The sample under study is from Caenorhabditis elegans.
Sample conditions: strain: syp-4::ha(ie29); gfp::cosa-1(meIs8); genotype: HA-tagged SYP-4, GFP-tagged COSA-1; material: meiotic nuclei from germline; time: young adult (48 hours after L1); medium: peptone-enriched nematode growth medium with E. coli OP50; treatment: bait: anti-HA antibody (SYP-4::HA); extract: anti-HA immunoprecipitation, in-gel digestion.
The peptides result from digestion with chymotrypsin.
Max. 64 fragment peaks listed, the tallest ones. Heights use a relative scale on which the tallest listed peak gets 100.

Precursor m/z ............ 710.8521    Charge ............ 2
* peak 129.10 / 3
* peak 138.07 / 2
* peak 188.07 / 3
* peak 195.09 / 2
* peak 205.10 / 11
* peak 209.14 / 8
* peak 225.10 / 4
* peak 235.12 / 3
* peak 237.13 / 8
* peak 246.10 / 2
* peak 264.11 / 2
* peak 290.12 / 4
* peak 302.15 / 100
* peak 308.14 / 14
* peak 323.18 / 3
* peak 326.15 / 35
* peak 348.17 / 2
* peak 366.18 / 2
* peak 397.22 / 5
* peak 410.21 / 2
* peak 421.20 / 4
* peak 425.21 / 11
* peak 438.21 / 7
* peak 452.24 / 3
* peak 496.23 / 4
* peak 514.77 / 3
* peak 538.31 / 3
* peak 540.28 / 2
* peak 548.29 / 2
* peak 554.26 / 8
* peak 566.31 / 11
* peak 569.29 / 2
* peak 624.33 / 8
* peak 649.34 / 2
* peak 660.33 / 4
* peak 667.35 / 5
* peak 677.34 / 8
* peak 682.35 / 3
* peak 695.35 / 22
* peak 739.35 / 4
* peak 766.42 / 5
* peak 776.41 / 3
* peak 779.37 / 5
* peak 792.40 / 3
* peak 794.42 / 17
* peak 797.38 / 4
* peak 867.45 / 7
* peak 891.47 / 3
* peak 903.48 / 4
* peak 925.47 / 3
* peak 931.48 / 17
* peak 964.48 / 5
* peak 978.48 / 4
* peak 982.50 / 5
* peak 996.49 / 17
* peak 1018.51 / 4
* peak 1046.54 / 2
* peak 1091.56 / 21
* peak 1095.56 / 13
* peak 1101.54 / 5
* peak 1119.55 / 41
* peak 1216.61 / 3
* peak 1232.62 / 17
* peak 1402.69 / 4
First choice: TSHVEKDKGHPW
Confidence in the match: confident
Other possibilities: -
Modified residues: none | Elemental formula: C63H93N19O19 | Calculated monoisotopic mass: 1419.6895 Da | Matched intensity: 74% | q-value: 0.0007 | From protein: Delta(12) fatty acid desaturase fat-2 (fat-2, G5EGA5) | Organism: Caenorhabditis elegans | Neutral mass: 1419.690 Da | Order not shown by the fragments: none
Assigned peaks: 205.10 y1, 302.15 y2, 496.23 y4, 624.33 y5, 739.35 y6, 867.45 y7, 996.49 y8, 1095.56 y9, 1232.62 y10, 660.33 y11(2+), 326.15 b3, 425.21 b4, 554.26 b5, 682.35 b6, 797.38 b7, 925.47 b8, 982.50 b9, 1119.55 b10, 1216.61 b11, 421.20 y3-H2O, 978.48 y8-H2O, 308.14 b3-H2O, 779.37 b7-H2O, 964.48 b9-H2O, 1101.54 b10-H2O, 397.22 a4, 1091.56 a10, 195.09 int GH, 209.14 int HV-CO, 225.10 int SH, 235.12 int HP, 237.13 int HV, 323.18 int KGH, 348.17 int HVE-H2O, 366.18 int HVE, 438.21 int DKGH